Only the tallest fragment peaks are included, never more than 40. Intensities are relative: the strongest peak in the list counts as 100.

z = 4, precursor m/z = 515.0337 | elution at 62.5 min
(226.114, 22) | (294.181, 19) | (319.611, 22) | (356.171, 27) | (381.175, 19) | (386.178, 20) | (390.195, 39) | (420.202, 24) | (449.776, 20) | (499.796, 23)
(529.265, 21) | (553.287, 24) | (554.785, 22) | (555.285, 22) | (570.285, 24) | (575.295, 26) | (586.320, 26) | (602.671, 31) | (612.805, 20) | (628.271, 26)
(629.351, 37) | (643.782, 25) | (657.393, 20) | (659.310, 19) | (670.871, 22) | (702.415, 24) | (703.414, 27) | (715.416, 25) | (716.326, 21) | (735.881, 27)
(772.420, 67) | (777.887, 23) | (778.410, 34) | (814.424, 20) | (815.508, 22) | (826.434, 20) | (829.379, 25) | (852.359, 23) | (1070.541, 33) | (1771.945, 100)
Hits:
1. ATIDLDDKELQIAIKGDAK - fairly high
Precursor error: +0.2 ppm | Bonds covered: 5 of 18 | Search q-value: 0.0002 | Order not fixed by the main ion series: A1-I3, D4-L5, K8-I12, A13-K15, G16-K19
Identified fragments: {"390.20": "y4", "702.42": "y7", "657.39": "y12²⁺", "772.42": "y14²⁺", "1771.95": "y16", "612.81": "b11-H2O²⁺"}

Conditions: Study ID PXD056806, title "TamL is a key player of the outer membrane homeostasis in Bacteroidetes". Sample source (organism): Flavobacterium johnsoniae. The sample: medium: CYE medium. Protease used: trypsin. The instrument used was timsTOF Pro.